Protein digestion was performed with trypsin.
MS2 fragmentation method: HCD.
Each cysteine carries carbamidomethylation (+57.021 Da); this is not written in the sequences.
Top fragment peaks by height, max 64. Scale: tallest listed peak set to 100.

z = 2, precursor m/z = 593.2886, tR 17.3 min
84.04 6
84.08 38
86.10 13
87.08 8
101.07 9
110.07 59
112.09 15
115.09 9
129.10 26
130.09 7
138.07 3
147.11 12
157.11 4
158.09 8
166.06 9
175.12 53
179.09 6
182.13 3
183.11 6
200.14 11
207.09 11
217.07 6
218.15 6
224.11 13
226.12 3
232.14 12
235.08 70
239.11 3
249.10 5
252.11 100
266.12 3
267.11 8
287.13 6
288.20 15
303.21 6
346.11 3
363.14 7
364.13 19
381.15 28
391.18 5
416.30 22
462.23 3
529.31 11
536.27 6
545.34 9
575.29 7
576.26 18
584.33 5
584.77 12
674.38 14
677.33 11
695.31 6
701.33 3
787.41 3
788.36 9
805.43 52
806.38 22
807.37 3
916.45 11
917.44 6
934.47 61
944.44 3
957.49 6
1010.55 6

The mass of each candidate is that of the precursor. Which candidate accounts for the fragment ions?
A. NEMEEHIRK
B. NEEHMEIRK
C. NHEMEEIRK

Option: C; peptide: NHEMEEIRK.

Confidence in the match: 0.99
Assigned peaks: b2 at 252.11, b2-NH3 at 235.08, y7 at 934.47, imm(H) at 110.07, y6 at 805.43, imm(K-NH3) at 84.08, b3 at 381.15, y1-H2O at 129.10, y3 at 416.30, b3-NH3 at 364.13, imm(R-NH3) at 112.09, y5 at 674.38, a2 at 224.11, imm(L/I) at 86.10, y1 at 147.11, parent-NH3^2 at 584.77, y7-H2O at 916.45, y4 at 545.34, int(HE) at 267.11, y1-NH3 at 130.09, b3-H2O at 363.14, y2 at 303.21, y7-NH3 at 917.44, imm(E-H2O) at 84.04, y8^2 at 536.27, int(HE-H2O) at 249.10, int(HE-CO) at 239.11, y6-H2O at 787.41